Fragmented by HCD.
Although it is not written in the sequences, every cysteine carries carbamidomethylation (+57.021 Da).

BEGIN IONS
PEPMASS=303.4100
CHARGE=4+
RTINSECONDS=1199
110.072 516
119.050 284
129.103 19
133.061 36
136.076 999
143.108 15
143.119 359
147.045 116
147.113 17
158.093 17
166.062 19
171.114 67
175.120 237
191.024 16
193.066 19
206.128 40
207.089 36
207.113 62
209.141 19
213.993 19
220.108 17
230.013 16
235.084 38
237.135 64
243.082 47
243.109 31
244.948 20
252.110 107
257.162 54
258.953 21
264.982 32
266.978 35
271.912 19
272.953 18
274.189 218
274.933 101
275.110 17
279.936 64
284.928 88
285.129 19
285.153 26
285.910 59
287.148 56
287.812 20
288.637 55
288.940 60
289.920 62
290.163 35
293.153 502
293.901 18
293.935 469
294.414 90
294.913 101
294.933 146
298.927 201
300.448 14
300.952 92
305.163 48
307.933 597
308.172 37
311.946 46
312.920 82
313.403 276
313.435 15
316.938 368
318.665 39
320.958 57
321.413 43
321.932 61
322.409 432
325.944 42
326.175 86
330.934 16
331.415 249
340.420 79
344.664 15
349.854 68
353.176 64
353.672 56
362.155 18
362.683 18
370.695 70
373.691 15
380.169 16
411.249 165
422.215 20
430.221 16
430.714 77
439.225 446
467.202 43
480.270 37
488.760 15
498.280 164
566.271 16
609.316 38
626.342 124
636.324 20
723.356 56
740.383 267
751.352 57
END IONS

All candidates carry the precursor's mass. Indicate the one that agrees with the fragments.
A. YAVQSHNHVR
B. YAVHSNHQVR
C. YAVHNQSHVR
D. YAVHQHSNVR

C, that is, YAVHNQSHVR. The number of matched b and y ions is 9 for A, 9 for B, 13 for C and 9 for D.

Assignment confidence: near certain, 99%
Labelled peaks: {"imm H": 110.072, "imm Y": 136.076, "internal AV-28": 143.119, "y1-17": 158.093, "internal AV": 171.114, "y1": 175.120, "y3^2": 206.128, "a2": 207.113, "internal VH-28": 209.141, "internal VH": 237.135, "internal NQ": 243.109, "internal HN": 252.110, "y2-17": 257.162, "y2": 274.189, "y7^3": 293.153, "y5-17^2": 305.163, "internal AVH": 308.172, "y8^3": 326.175, "y9^3": 349.854, "y6^2": 370.695, "internal HNQ": 380.169, "y3": 411.249, "internal AVHN": 422.215, "y7-18^2": 430.221, "y7-17^2": 430.714, "y7^2": 439.225, "internal HNQS": 467.202, "y4-18": 480.270, "y8^2": 488.760, "y4": 498.280, "y5-17": 609.316, "y5": 626.342, "y6-17": 723.356, "y6": 740.383}